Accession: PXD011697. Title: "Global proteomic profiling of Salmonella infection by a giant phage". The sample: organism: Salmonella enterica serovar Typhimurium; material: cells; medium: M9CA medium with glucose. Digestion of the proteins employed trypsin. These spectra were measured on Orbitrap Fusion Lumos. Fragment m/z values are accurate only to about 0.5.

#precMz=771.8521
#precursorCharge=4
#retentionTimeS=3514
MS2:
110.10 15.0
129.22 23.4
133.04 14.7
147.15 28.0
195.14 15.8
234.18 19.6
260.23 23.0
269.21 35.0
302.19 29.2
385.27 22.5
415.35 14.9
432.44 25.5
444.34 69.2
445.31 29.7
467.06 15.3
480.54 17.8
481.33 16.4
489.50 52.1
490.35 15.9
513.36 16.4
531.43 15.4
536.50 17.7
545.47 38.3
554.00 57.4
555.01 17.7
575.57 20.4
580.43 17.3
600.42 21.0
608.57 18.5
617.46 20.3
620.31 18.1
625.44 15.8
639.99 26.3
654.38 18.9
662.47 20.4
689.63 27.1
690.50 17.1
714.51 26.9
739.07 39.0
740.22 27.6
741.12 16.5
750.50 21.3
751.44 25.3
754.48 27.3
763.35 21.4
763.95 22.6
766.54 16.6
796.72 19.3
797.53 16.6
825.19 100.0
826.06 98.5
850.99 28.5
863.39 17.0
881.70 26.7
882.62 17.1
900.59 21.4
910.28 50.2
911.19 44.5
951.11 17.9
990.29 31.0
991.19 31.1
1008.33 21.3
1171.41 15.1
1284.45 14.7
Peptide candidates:
1. MHVHDENNEC(+57.02)GIGDVVEIREC(+47.98)RPLSK [fairly high]
Elemental formula: C124H202N40O46S3 | Calculated mass: 3083.3859 Da | Mass error: -2.1 ppm | Explained intensity: 44% | Neutral mass: 3083.379 Da | Order not fixed by the main ion series: M1-H2, V3-D5, E6-N7, D14-V15, V16-E17, I18-E20, P23-L24
Fragment assignments: imm. H 110.10; y1-H2O 129.22; y1 147.15; y2 234.18; b2 269.21; b7^2 432.44; y4 444.34; b8^2 489.50; b9^2 554.00; y9^2 575.57; y5 600.42; b5 620.31; b11^2 662.47; y11^2 689.63; y12^2 or b13-NH3^2 739.07; y6 751.44; y13^2 796.72; y14^2 825.19; b7 863.39; y15^2 881.70; y16^2 910.28; y17^2 990.29